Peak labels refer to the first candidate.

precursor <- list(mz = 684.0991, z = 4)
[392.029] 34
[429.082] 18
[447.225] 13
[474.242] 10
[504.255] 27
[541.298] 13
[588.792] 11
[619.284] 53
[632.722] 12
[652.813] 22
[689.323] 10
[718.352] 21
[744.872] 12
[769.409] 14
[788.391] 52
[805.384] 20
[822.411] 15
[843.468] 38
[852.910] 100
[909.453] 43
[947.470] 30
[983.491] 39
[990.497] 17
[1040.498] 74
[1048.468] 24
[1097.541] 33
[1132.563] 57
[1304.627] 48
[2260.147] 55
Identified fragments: 447.225 = internal-ALDF; 504.255 = y4+; 541.298 = b6+; 588.792 = y10++; 619.284 = y5+; 652.813 = y11++; 718.352 = y6+; 744.872 = y13++; 769.409 = b8+; 788.391 = y14++; 805.384 = y7+; 843.468 = b16++; 852.910 = y15++; 909.453 = y16++; 1040.498 = y18++; 1048.468 = y9+; 1132.563 = y20++; 1304.627 = y11+
Peptide call: AGEVIALDFIESAIQKNESVN(+0.98)GHYK [99%]
PTMs: deamidation on N21
Monoisotopic mass: 2732.3657 Da
Cleavages seen: 15 of 24
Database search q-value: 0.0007

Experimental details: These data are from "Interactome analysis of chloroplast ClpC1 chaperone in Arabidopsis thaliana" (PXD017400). Organism(s): Arabidopsis thaliana. Experimental condition: material: rosette leaf, StrepTactin affinity eluate. The enzyme used for digestion was trypsin. Instrument: Q Exactive.